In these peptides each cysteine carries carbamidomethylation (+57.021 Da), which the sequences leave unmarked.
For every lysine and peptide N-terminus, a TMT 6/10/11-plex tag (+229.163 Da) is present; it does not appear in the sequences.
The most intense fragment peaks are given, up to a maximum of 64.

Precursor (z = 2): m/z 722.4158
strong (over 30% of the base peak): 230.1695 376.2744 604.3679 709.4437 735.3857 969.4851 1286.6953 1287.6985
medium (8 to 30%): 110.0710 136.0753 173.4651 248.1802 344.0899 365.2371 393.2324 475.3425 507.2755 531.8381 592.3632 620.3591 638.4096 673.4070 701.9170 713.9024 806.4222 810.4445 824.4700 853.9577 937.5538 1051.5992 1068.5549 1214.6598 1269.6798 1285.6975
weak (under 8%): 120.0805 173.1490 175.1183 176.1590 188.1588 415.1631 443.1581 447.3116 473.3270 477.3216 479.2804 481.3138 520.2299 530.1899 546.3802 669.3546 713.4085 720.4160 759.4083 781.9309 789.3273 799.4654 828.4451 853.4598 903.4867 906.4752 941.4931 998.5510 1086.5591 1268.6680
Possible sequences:
  YNLDAYVK | very strong
Elemental formula: C62[13C]8H108N12[15N]2O18 | Monoisotopic mass: 1442.8175 Da | Matched intensity: 56% | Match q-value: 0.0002 | Protein's organism: Chaetomium thermophilum | Observed mass: 1442.817 Da
Marked peaks:
ion	m/z
tag ion	230.1695
b4	735.3857
y1	376.2744
y4	709.4437
b6	969.4851
b1	393.2324
b2	507.2755
p-NH3++	713.9024
b5	806.4222
y5	824.4700
b7	1068.5549
y2	475.3425
y7	1051.5992
y3	638.4096
a1	365.2371
b3	620.3591
y6	937.5538
imm(Y)	136.0753
a3	592.3632
p-H2O++	713.4085
a6	941.4931
a2	479.2804

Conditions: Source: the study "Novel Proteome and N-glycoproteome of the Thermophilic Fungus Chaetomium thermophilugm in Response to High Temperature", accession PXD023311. Sample from Thermochaetoides thermophila. Sample details: strain: CGMCC 3.17990; material: mycelium; medium: CCM medium; time: 3 days growth; temperature: 30, 50 and 55 °C mixed in one TMT set; fraction: 10. Proteins were cut into peptides with trypsin. The peptide ions were fragmented by HCD; the mass spectrometer was Q Exactive Plus.